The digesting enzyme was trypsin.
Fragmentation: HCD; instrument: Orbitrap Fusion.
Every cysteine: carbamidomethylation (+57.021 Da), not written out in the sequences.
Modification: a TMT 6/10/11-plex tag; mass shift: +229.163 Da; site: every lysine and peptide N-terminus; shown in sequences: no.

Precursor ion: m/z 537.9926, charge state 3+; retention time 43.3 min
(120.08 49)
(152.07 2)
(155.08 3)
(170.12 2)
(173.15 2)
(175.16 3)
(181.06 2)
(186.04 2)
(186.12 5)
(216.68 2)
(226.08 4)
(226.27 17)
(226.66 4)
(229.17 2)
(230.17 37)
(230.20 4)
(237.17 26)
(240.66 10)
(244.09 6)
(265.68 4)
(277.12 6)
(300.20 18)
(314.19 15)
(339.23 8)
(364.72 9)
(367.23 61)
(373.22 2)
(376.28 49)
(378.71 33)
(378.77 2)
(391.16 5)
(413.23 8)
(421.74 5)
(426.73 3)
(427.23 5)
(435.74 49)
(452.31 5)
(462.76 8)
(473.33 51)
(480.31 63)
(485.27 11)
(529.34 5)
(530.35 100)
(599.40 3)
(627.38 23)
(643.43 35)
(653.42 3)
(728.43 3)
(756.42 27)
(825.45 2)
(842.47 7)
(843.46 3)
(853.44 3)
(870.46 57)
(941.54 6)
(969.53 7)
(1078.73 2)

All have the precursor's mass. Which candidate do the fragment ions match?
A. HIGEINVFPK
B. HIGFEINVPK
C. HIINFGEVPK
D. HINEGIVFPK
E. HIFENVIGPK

Answer: E (HIFENVIGPK). Counting the matched b and y ions gives 6 for A, 6 for B, 6 for C, 6 for D and 17 for E.

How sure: 0.99
Assignments: 120.08 (Imm-F); 155.08 (internal GP); 226.08 (internal EN-H2O); 230.17 (whole tag); 237.17 (y2++); 240.66 (b2++); 244.09 (internal EN); 265.68 (y3++); 277.12 (internal FE); 314.19 (b3++); 339.23 (a1); 367.23 (b1); 376.28 (y1); 378.71 (b4++); 391.16 (internal FEN); 426.73 (b5-H2O++); 427.23 (b5-NH3++); 435.74 (b5++); 452.31 (a2); 473.33 (y2); 480.31 (b2); 485.27 (b6++); 530.35 (y3); 627.38 (b3); 643.43 (y4); 728.43 (a4); 756.42 (b4); 842.47 (a5); 853.44 (b5-NH3); 870.46 (b5); 941.54 (a6); 969.53 (b6)